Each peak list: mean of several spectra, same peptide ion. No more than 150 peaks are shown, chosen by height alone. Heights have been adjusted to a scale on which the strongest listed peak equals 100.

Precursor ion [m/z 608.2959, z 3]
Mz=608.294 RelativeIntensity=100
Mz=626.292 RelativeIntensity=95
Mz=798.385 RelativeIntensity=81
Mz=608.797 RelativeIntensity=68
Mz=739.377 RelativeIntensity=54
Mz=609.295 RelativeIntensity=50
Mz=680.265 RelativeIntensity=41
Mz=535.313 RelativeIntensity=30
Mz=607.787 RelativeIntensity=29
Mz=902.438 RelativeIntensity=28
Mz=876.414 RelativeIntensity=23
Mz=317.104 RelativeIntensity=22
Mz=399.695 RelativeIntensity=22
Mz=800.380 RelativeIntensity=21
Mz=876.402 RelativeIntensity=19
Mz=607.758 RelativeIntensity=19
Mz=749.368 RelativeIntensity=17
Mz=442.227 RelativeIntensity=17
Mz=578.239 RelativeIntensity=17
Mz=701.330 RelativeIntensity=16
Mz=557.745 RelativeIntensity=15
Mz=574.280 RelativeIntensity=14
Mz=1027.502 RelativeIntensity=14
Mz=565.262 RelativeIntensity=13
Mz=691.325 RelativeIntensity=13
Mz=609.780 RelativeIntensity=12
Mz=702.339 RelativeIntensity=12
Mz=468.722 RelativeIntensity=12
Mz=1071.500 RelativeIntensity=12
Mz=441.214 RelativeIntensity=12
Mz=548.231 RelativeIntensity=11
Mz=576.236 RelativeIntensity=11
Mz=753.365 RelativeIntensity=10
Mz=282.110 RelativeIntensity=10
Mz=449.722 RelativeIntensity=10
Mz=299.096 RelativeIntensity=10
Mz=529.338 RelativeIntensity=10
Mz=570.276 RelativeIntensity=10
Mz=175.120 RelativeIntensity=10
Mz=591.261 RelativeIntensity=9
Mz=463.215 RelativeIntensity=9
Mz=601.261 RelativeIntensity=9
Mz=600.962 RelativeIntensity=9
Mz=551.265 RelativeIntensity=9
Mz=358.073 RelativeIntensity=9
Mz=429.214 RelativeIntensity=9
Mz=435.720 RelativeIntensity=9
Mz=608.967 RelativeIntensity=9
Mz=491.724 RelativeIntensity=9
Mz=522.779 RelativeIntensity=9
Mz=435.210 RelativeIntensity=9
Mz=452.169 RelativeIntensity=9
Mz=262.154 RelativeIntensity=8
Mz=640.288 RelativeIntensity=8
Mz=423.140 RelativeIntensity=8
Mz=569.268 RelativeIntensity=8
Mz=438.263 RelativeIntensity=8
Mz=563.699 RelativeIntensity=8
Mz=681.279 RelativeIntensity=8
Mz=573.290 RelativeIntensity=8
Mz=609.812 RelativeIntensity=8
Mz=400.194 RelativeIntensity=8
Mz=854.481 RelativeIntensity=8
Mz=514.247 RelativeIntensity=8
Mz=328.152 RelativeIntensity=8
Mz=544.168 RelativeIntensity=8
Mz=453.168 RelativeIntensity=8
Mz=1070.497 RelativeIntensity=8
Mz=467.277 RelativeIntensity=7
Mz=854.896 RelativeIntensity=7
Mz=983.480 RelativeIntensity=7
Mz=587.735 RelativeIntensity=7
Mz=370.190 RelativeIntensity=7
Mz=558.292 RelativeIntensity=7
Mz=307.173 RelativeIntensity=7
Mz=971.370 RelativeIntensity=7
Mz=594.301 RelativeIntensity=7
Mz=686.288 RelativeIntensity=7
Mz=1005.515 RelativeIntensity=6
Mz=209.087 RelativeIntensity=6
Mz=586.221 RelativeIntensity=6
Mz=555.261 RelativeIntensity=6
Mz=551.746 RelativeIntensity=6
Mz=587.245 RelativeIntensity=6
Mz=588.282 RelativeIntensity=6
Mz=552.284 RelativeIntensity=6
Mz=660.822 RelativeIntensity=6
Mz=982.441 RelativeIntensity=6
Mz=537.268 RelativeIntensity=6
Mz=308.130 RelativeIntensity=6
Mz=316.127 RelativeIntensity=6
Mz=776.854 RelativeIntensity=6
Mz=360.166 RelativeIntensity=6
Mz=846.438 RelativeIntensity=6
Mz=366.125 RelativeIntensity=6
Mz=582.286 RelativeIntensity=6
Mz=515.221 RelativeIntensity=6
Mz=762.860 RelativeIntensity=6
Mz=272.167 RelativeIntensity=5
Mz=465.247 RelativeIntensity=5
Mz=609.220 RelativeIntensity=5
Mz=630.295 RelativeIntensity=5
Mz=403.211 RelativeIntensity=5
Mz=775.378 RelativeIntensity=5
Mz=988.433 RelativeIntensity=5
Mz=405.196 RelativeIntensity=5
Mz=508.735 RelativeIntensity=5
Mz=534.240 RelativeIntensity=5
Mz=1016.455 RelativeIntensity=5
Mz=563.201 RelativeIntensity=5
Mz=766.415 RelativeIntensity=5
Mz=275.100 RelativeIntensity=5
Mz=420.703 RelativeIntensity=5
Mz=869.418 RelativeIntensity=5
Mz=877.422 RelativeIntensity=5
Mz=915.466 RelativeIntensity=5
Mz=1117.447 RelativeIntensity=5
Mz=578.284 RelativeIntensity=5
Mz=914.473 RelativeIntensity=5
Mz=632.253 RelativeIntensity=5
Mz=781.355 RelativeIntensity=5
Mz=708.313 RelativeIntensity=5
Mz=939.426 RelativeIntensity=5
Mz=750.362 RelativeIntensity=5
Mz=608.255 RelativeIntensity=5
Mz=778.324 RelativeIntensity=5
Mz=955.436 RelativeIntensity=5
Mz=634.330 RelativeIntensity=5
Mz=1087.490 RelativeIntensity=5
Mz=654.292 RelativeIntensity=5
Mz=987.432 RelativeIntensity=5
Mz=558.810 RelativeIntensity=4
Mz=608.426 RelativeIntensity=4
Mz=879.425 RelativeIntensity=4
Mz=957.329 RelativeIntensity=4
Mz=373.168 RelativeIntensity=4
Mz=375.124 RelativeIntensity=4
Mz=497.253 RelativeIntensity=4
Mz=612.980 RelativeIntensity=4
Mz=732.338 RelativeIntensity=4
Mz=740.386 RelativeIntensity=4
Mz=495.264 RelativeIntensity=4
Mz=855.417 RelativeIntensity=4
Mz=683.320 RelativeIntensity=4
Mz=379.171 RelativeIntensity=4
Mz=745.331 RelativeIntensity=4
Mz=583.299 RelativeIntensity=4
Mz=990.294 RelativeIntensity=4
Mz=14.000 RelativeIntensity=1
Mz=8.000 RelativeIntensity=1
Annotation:
* 175.120 = y1 +R
* 272.167 = y2 +P
* 701.330 = y5 +EYH
* 798.385 = y6 +P
* 399.695 = y6^2
* 869.418 = y7 +A
* 435.210 = y7^2
* 1070.497 = y10 +GSG
* 660.822 = y12^2 +HL
* 854.896 = y16^2
* 570.276 = y16^3
* 640.288 = b7
* 753.365 = b8 +L
* 626.292 = b14^2
* 555.261 = y4-NH3
* 683.320 = y5-H2O
* 781.355 = y6-NH3
* 583.299 = y11-H2O^2
* 879.425 = b10-H2O
* 468.722 = b11-H2O^2
* 608.294 = precursor^3
* 400.194 = y6^2 13C
* 702.339 = y5 13C
Assignment: GGPGPHHLGSGAPEYHPR [very strong, 99%]
Mods: none | Monoisotopic mass: 1821.8659 Da | Share of listed intensity explained: 27% | Cleavages seen: 10 of 17 | Residues whose order the peaks leave open: P3-H6, G9-G11, Y15-H16

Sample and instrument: The sample is from Zea mays. These are CID spectra.